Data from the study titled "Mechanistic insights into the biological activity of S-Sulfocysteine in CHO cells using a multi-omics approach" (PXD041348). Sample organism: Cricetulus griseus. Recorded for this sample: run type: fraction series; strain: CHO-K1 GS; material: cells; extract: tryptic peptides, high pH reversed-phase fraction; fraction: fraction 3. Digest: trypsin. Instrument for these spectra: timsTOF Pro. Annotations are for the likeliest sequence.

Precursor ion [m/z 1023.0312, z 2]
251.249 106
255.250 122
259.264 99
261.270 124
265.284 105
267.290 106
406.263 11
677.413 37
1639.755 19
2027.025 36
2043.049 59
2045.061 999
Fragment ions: 677.413 = y3 +PEK(+304.21), 406.263 = b1 +(+304.21)-T, 2045.061 = prec
Hits:
1. (+304.21)-TPC(+57.02)NAGTFSQPEK(+304.21)	low, 60%
2. something else	low, 40%